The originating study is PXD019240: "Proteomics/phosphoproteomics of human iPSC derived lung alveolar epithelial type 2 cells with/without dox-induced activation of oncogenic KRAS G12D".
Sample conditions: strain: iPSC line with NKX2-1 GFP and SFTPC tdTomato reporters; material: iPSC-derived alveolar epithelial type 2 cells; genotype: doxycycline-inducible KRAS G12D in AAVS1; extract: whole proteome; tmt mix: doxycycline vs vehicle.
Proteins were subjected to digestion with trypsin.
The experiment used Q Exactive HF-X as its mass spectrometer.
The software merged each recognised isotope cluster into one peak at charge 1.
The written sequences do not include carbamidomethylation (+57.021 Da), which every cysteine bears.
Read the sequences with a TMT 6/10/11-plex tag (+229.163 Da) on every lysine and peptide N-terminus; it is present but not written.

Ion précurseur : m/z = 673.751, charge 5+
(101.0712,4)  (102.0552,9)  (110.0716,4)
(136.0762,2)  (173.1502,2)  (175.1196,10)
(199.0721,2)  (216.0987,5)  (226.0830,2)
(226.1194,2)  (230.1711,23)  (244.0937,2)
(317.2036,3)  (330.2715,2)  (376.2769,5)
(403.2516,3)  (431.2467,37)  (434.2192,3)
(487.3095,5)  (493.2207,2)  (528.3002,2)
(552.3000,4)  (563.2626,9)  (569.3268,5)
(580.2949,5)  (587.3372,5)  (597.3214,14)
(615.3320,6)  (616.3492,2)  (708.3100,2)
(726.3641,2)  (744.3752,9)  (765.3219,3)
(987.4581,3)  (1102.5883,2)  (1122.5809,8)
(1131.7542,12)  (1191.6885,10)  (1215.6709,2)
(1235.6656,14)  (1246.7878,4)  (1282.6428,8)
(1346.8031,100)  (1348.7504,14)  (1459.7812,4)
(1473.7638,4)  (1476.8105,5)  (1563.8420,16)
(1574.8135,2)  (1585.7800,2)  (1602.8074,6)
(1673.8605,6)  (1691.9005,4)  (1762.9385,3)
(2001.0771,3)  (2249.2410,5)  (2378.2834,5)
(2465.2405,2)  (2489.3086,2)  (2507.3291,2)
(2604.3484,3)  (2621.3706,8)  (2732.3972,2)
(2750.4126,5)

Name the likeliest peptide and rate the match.
SNPSENEEKEAQSQLIKSDEMQR
Chance of being right: 0.99

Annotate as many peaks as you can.
immonium Q	101.0712
immonium E	102.0552
y1	175.1196
QS internal	216.0987
EN-H2O internal	226.0830
tag ion	230.1711
EN internal	244.0937
b1	317.2036
a2	403.2516
b2	431.2467
y3	434.2192
EK internal	487.3095
b3	528.3002
y4	563.2626
a4	587.3372
b4-H2O	597.3214
b4	615.3320
EEK internal	616.3492
b5-H2O	726.3641
b5	744.3752
y6	765.3219
b7	987.4581
y7	1122.5809
y8	1235.6656
y9	1348.7504
y10-NH3	1459.7812
b9	1473.7638
y10	1476.8105
y11	1563.8420
a10	1574.8135
b10-NH3	1585.7800
b10	1602.8074
y12	1691.9005
y13	1762.9385
y15	2249.2410
y16	2378.2834
y17-H2O	2489.3086
y17	2507.3291
y18-NH3	2604.3484
y18	2621.3706
y19-H2O	2732.3972
y19	2750.4126

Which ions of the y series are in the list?
y1, y3, y4, y6, y7, y8, y9, y10, y11, y12, y13, y15, y16, y17, y18 and y19.

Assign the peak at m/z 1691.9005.
That peak, m/z 1691.9005, is y12: the last 12 residues (QSQLIKSDEMQR), charge 1+.